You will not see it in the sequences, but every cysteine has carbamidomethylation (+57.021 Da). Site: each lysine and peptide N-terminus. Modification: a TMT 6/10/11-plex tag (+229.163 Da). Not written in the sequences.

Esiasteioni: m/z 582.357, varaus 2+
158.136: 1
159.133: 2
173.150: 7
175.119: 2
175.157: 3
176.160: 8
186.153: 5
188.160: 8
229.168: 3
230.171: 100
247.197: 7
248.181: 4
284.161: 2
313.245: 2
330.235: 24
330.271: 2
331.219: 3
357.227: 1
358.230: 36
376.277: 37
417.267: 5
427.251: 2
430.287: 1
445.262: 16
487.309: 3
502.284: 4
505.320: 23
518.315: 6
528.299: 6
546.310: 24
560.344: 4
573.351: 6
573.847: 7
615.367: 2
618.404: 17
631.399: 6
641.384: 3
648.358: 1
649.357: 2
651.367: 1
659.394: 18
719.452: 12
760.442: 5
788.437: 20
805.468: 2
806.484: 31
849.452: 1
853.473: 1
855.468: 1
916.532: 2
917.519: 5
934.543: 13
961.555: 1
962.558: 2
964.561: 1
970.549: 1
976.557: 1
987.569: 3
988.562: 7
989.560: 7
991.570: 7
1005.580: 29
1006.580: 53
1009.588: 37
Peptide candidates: {"GASTIEK": "70%"}
Fragment annotation: intact tag = 230.171 | a2 = 330.235 | b2 = 358.230 | y1 = 376.277 | a3 = 417.267 | b3-H2O = 427.251 | b3 = 445.262 | y2-H2O = 487.309 | y2 = 505.320 | a4 = 518.315 | b4-H2O = 528.299 | b4 = 546.310 | parent-H2O++ = 573.351 | parent-NH3++ = 573.847 | y3 = 618.404 | a5 = 631.399 | b5-H2O = 641.384 | b5 = 659.394 | y4 = 719.452 | a6 = 760.442 | b6 = 788.437 | y5 = 806.484

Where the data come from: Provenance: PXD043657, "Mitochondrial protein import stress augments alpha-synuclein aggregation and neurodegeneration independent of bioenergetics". The biological source of the sample is Mus musculus. Experimental condition: material: spinal cord, Triton X-100 insoluble fraction; extract: 0.5% Triton X-100 insoluble fraction. Digestion protease: trypsin. Measurements were performed with Orbitrap Fusion Lumos as the instrument.